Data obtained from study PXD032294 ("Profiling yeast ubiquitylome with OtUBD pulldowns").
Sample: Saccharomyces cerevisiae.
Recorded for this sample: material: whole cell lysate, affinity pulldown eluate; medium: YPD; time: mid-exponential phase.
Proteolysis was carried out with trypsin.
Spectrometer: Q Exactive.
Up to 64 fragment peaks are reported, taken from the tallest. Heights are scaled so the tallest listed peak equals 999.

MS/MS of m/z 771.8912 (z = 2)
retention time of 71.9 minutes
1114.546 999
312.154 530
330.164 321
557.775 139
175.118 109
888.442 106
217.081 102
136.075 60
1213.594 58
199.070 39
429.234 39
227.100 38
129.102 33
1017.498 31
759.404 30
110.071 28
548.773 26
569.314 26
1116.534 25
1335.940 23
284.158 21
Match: DTIVPEEQTNQLR [secure]
Modified residues: none; Molecular formula: C64H107N19O25; Monoisotopic mass: 1541.7686 Da; Explained intensity: 92%; Protein: Riboflavin transporter MCH5 (MCH5, Q08777); Order taken from the database: D1-T2, Q8-L12
Fragment matches:
1114.546 999 <y9>
312.154 530 <b3-H2O>
330.164 321 <b3>
557.775 139 <y9^2+>
175.118 109 <y1>
888.442 106 <y7>
217.081 102 <b2>
136.075 60 <?>
1213.594 58 <y10>
199.070 39 <b2-H2O>
429.234 39 <b4>
227.100 38 <int. PE>
129.102 33 <?>
1017.498 31 <y8>
759.404 30 <y6>
110.071 28 <?>
548.773 26 <y9-H2O^2+>
569.314 26 <?>
1116.534 25 <?>
1335.940 23 <?>
284.158 21 <?>